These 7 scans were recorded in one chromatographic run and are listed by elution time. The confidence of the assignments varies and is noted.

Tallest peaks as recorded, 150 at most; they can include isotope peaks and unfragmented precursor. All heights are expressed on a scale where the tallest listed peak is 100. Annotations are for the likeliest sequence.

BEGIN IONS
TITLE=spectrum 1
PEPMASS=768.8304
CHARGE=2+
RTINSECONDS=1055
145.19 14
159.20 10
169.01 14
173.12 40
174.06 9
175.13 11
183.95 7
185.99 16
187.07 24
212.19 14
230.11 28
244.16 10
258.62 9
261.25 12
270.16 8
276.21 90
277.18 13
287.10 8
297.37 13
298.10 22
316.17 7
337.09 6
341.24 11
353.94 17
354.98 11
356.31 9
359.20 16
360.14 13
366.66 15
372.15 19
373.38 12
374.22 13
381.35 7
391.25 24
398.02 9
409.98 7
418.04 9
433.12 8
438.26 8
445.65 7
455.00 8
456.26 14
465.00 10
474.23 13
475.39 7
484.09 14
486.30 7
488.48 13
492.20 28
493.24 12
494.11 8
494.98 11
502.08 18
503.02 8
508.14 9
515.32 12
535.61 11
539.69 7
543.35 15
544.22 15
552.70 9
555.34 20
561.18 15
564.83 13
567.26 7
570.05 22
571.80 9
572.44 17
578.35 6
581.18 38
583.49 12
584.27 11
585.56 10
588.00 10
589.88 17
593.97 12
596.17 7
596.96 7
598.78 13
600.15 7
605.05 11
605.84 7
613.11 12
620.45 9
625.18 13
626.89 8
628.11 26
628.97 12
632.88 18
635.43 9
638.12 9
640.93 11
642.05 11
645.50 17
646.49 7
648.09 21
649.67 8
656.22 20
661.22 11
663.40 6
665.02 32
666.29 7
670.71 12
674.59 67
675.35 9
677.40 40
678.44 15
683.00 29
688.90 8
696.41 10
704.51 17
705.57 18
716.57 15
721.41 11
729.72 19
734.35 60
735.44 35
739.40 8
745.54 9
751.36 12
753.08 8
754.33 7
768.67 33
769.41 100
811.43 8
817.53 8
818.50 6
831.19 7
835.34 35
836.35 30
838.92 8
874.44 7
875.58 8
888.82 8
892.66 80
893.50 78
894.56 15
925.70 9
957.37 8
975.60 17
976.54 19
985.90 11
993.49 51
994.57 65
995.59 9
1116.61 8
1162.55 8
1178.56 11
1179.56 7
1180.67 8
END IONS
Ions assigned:
a1	145.19
b1	173.12
y1	175.13
b2-18	212.19
b2	230.11
y2	276.21
b3-18	341.24
b3	359.20
y3-17	374.22
y3	391.25
y4-18	474.23
y4	492.20
y4 iso1	493.24
b5	544.22
y5	620.45
y6	677.40
y6 iso1	678.44
y14^2+	683.00
y7	734.35
y7 iso1	735.44
y8	835.34
y9-18	874.44
y10	993.49
y12	1178.56
y12 iso1	1179.56
Plausible peptides:
1. (+43.01)-EGEGQTGTGGQTDTR	0.80

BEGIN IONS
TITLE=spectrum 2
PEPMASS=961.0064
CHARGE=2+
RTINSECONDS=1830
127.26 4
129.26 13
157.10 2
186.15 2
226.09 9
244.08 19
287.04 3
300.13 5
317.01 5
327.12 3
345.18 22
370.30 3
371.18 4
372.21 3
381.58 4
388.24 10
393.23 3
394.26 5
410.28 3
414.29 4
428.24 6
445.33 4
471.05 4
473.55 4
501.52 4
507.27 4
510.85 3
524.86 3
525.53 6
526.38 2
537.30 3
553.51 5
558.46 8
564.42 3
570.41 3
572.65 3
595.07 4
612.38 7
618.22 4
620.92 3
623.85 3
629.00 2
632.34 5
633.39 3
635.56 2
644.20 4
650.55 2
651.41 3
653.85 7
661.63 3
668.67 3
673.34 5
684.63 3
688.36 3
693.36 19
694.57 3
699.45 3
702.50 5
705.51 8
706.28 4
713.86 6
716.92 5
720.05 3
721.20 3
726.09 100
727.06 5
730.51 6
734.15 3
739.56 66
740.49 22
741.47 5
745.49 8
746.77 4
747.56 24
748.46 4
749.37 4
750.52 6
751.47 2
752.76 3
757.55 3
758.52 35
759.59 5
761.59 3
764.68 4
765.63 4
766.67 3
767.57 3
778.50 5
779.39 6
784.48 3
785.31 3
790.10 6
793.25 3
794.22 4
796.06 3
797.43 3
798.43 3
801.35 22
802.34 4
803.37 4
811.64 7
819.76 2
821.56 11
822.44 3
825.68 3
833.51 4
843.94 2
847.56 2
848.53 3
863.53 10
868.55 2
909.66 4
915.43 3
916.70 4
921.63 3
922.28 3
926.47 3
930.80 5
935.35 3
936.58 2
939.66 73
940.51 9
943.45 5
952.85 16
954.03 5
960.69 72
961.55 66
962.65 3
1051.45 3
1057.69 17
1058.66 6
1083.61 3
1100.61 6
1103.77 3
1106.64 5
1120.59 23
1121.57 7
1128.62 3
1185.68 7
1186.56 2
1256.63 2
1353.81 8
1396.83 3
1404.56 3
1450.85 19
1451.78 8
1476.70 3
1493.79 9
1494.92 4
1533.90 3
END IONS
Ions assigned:
a2	157.10
b3	300.13
y3-17	371.18
y3	388.24
b4-18	410.28
b4	428.24
b5-18	507.27
b7	693.36
y15^2+	747.56
b8	750.52
b8 iso1	751.47
b16-18^2+	758.52
y7-17	784.48
y7	801.35
y7 iso1	802.34
b9	821.56
b9 iso1	822.44
precursor-17^2+	952.85
y10	1100.61
b12	1120.59
b12 iso1	1121.57
y15	1493.79
y15 iso1	1494.92
b16	1533.90
Plausible peptides:
1. ALDKPPAGAPSDPSTKPTK(+43.01)	0.25
2. ALDKPPAGAPSDPSTK(+43.01)PTK	0.15

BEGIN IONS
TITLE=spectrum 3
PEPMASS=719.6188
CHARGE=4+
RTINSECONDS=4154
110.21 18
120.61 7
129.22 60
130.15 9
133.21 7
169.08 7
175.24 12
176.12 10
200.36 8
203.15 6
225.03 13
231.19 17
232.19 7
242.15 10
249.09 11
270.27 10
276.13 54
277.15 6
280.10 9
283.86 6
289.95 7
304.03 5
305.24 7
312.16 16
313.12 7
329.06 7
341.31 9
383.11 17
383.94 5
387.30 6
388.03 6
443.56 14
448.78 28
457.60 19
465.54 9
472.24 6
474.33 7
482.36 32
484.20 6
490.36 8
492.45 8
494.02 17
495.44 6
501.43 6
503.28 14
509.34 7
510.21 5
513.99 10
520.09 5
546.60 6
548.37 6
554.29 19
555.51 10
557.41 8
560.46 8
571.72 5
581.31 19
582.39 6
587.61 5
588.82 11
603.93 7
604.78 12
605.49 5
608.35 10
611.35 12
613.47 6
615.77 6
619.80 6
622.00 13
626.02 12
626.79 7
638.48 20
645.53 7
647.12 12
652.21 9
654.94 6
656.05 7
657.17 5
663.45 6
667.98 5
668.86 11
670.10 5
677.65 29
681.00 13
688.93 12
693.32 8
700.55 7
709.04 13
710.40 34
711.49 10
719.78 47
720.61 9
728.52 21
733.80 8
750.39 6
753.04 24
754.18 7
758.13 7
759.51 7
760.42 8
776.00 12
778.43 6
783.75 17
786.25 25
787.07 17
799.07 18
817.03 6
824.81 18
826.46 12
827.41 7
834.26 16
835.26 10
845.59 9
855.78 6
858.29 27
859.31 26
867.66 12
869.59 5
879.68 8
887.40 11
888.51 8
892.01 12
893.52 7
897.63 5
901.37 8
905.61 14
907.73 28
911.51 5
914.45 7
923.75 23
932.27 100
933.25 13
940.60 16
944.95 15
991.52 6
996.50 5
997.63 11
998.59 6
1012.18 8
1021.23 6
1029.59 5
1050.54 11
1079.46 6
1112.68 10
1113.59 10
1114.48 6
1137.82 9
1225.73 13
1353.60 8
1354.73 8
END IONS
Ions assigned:
imm(H)	110.21
a1	129.22
y1	175.24
a2	276.13
b2	304.03
y2	312.16
y3	383.11
y3 iso1	383.94
y4	482.36
b4	520.09
y5	581.31
y5 iso1	582.39
y12^2+	733.80
b14-18^2+	753.04
y13^2+	783.75
y21^3+	786.25
y14^2+	834.26
y23^3+	858.29
b8	914.45
y16^2+	932.27
y8	997.63
y8 iso1	998.59
y9	1112.68
y10	1225.73
y11	1353.60
y11 iso1	1354.73
Plausible peptides:
1. (+57.02)-VFTDAGEHVPVTVLQIDQC(+57.02)QVVAHR	0.65

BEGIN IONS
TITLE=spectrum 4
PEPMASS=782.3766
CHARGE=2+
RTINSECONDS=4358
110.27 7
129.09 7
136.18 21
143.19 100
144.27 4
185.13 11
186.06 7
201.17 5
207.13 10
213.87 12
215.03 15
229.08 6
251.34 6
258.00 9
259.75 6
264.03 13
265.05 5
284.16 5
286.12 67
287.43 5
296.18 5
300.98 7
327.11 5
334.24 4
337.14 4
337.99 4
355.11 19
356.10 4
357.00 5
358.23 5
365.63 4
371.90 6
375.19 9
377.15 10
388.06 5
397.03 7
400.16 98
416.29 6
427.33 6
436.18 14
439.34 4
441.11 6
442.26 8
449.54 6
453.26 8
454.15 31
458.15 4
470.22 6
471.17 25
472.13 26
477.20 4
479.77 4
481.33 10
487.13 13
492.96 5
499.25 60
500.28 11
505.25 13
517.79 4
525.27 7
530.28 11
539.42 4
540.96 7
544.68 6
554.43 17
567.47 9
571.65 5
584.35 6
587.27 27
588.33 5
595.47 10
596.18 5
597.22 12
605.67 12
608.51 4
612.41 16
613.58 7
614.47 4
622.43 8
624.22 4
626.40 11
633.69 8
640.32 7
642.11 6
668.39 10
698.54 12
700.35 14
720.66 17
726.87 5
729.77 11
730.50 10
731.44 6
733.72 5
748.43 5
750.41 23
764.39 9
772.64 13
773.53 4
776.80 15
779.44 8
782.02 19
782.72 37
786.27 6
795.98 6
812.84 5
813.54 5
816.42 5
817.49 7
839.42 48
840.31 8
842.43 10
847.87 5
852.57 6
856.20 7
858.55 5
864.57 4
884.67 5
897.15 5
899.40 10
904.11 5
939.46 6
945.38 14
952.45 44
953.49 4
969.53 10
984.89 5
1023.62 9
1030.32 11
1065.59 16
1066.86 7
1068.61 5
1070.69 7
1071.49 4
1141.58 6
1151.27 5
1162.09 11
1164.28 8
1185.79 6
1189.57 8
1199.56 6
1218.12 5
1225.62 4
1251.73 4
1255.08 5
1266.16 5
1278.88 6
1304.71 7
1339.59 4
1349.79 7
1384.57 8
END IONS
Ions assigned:
imm(Y)	136.18
a1	143.19
a2	258.00
b2	286.12
b3	400.16
a4	471.17
b4-18	481.33
y4-18	487.13
b4	499.25
b4 iso1	500.28
y4	505.25
a5	584.35
b5-17	595.47
b5	612.41
b5 iso1	613.58
y5	668.39
b7-18 or y6-18	764.39
y7	839.42
y7 iso1	840.31
y8	952.45
y8 iso1	953.49
y9	1065.59
Plausible peptides:
1. (+57.02)-LDNVLLGNYHDYA	0.75

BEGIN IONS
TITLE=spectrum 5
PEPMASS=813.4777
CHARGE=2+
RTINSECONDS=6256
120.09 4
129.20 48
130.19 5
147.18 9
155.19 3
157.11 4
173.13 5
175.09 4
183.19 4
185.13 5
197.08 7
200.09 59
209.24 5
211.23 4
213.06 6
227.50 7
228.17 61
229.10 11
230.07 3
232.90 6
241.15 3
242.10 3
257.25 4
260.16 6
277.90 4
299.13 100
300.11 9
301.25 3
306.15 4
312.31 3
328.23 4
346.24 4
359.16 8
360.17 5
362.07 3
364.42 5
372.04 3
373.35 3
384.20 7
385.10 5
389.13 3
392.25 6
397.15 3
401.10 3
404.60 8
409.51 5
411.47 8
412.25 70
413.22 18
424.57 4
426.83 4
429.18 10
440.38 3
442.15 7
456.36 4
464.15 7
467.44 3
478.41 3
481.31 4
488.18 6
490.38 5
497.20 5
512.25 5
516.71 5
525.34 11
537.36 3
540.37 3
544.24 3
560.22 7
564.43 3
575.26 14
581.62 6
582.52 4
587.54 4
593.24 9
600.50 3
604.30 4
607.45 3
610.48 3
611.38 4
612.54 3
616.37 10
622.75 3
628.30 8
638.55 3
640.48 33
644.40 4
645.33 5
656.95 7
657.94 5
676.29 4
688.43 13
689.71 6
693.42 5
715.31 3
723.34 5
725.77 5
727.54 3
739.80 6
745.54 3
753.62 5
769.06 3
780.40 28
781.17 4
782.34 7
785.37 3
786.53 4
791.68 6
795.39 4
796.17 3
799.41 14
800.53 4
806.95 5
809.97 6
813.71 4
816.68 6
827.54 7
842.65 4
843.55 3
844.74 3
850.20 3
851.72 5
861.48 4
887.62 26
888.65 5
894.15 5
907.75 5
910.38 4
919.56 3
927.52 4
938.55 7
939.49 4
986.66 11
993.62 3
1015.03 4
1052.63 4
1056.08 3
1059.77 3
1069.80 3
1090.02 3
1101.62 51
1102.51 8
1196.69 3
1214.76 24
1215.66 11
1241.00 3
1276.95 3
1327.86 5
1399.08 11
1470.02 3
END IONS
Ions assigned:
a1	129.20
y1	147.18
b1	157.11
a2	200.09
b2	228.17
y2	260.16
b3	299.13
y3	373.35
b4	412.25
b4 iso1	413.22
b5	525.34
y5	575.26
b6	640.48
y6	688.43
y7-17	799.41
y7-17 iso1	800.53
y8	887.62
y8 iso1	888.65
b9	938.55
b9 iso1	939.49
y9	986.66
y10	1101.62
y10 iso1	1102.51
y11-18	1196.69
y11	1214.76
y11 iso1	1215.66
y12	1327.86
Plausible peptides:
1. (+57.02)-VAALLDVAQISDIIK	0.90
Molecular formula: C73H128N18O23

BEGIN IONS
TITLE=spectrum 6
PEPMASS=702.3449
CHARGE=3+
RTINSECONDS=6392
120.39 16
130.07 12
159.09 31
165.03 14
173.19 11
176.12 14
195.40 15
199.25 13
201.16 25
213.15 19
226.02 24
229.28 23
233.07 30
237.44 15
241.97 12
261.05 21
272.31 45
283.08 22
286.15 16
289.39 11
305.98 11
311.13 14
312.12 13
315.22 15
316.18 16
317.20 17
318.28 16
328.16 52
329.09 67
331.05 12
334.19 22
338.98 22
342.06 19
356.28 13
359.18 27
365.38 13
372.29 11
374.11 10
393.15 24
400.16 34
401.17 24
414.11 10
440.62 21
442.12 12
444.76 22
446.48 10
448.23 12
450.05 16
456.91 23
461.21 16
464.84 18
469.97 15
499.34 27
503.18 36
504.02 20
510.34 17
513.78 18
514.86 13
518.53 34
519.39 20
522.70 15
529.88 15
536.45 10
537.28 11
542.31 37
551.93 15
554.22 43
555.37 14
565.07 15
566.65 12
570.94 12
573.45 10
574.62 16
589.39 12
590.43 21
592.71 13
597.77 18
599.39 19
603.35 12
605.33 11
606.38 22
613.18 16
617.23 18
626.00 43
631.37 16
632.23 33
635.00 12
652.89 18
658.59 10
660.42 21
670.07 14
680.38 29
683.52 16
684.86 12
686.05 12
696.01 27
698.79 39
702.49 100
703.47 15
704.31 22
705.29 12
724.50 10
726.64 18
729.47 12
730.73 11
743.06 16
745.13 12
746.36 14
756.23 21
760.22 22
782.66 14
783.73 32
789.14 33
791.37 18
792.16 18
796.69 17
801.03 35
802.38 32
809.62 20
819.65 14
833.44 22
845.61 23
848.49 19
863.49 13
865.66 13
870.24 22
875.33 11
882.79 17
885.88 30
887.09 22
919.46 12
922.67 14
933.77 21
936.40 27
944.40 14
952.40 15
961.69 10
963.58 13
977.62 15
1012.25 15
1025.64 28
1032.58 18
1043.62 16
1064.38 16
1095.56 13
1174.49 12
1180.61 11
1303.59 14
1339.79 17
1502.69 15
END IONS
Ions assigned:
y1-17	130.07
b1	159.09
y2	261.05
b3-18	311.13
b3	329.09
y3	374.11
b4	400.16
y5	542.31
b6	554.22
b6 iso1	555.37
Plausible peptides:
1. (+43.01)-DIGAGPYDDFLQIDAPINK	0.40

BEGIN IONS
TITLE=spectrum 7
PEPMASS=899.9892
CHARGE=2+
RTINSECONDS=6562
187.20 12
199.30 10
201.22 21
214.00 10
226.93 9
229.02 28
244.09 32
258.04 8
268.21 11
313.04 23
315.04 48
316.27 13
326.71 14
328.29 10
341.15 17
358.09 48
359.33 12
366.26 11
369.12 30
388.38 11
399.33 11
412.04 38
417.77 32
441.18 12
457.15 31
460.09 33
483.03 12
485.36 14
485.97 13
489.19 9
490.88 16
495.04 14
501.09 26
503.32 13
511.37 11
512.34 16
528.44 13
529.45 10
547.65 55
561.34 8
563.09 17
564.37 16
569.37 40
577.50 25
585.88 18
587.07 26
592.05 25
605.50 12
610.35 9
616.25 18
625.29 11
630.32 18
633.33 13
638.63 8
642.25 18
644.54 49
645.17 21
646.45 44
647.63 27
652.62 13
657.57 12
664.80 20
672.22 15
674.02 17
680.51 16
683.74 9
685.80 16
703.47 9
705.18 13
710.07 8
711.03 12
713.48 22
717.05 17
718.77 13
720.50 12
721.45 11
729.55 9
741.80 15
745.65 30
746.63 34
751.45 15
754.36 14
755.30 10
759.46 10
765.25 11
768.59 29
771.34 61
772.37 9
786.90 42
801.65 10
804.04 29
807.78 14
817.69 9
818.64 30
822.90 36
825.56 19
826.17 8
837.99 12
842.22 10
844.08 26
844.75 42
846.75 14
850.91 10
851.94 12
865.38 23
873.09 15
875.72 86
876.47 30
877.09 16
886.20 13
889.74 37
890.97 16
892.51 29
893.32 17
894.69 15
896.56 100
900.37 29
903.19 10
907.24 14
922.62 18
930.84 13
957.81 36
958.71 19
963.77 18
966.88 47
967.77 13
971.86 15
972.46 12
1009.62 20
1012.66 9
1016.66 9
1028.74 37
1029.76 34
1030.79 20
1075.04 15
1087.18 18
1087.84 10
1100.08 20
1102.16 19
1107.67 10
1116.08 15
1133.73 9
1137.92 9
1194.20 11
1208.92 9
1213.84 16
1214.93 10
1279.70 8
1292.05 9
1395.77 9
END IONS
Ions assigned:
b2	244.09
b3-17	341.15
b3	358.09
b4	457.15
y4	460.09
y6	646.45
y7	745.65
b7-17	754.36
b7	771.34
b7 iso1	772.37
y8	844.75
y9	957.81
y9 iso1	958.71
y10	1028.74
y12	1213.84
y12 iso1	1214.93
Plausible peptides:
1. (+43.01)-AENVENAALVVVSTAIR	0.85
Molecular formula: C76H131N23O27

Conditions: The analysed material came from Methylorubrum extorquens PA1. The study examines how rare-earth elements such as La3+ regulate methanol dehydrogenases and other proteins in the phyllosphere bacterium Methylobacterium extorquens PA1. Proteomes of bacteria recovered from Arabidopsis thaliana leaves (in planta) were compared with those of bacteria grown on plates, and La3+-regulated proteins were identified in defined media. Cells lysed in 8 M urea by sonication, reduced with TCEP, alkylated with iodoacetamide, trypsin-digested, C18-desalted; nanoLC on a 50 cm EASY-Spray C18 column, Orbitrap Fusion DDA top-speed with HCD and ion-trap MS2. Sample conditions: strain: PA1; material: bacterial cells. The proteins had been digested by trypsin. MS2 spectra: HCD, acquired on Orbitrap Fusion. Low-resolution MS/MS; allow 0.5 m/z on fragment masses.